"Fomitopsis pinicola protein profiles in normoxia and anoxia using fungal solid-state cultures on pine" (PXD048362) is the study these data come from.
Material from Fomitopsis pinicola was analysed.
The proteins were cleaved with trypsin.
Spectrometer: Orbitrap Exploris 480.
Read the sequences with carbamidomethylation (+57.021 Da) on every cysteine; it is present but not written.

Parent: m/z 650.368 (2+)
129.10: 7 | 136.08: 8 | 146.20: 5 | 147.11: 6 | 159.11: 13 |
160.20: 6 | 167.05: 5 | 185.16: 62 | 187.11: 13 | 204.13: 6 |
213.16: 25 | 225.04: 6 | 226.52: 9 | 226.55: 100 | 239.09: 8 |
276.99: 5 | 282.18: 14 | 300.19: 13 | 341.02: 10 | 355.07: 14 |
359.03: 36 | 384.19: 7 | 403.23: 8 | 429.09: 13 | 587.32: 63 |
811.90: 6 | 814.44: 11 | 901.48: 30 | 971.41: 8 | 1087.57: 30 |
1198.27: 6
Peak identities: 147.11 y1 | 204.13 y2 | 403.23 y4 | 587.32 y6 | 814.44 y8 | 901.48 y9 | 1087.57 y11 | 213.16 b2 | 300.19 b3 | 129.10 y1-H2O | 187.11 y2-NH3 | 282.18 b3-H2O | 185.16 a2 | 384.19 internal-PSAQ
Putative peptide: LVSVSNLPSAQGK, probability 0.99
PTMs: none
Molecular formula: C56H98N16O19
Monoisotopic mass: 1298.7194 Da
Bonds covered: 8 of 12
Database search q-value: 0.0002
Observed mass: 1298.721 Da